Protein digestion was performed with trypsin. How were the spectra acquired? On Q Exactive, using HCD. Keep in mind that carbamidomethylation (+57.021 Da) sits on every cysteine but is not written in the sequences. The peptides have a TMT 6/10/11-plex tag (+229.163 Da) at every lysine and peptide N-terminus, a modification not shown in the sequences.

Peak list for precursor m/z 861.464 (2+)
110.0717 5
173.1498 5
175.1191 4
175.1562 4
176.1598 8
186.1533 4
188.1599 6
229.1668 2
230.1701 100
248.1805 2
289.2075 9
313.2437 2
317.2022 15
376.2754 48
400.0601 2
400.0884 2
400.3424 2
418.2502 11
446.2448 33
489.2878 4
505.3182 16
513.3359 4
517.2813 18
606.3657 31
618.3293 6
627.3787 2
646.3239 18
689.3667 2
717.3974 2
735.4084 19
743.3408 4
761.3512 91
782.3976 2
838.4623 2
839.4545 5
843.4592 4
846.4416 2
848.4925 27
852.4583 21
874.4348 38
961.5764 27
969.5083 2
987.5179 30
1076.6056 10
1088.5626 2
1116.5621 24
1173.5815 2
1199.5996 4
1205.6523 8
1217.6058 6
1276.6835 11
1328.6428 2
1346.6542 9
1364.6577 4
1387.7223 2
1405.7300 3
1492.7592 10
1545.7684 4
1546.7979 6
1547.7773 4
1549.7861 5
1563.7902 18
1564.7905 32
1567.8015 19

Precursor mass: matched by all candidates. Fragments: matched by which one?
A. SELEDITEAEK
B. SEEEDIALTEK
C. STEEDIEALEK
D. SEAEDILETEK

D, namely SEAEDILETEK. Matches (b and y ions) = 8 for A, 10 for B, 7 for C and 20 for D.

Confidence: high
Identified fragments: 376.2754 = y1, 505.3182 = y2, 606.3657 = y3, 735.4084 = y4, 848.4925 = y5, 961.5764 = y6, 1076.6056 = y7, 1205.6523 = y8, 1276.6835 = y9, 1405.7300 = y10, 317.2022 = b1, 446.2448 = b2, 517.2813 = b3, 646.3239 = b4, 761.3512 = b5, 874.4348 = b6, 987.5179 = b7, 1116.5621 = b8, 1217.6058 = b9, 1346.6542 = b10, 717.3974 = y4-H2O, 1387.7223 = y10-H2O, 743.3408 = b5-H2O, 969.5083 = b7-H2O, 1199.5996 = b9-H2O, 1328.6428 = b10-H2O, 289.2075 = a1, 418.2502 = a2, 489.2878 = a3, 618.3293 = a4, 846.4416 = a6, 1088.5626 = a8, 852.4583 = p-H2O 2+, 230.1701 = cleaved tag